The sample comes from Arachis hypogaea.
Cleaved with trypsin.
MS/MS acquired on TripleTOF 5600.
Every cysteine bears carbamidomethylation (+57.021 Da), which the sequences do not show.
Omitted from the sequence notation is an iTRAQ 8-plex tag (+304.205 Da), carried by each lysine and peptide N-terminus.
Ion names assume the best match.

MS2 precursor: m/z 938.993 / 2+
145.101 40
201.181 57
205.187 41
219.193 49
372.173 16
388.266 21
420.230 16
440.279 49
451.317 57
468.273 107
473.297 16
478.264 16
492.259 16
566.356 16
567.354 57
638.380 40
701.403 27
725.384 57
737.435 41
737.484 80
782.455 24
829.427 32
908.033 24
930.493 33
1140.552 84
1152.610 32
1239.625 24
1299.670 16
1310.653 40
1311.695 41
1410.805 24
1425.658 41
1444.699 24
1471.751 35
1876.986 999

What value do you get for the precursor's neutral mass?
That works out to 1875.971 Da: (m/z − 1.00728) × 2.

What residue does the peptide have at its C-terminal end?
Lysine (K)

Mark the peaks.
- 451.317: y1 +K
- 725.384: y3 +CN
- 1310.653: y9
- 468.273: b1 +Y
- 567.354: b2 +V
- 638.380: b3 +A
- 737.435: b4 +V
- 440.279: a1

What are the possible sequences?
YVAVGNEDCNK
Estimated probability: 0.98

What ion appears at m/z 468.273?
m/z 468.273 is due to b1, that is, the first residue (Y), charge 1+.

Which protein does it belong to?
non-reducing end alpha-L-arabinofuranosidase (Ahy_A06g028806, A0A445CRN7), residues 377 to 387 (not unique: other genes encoding it, 1).

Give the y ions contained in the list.
y1, y3 and y9.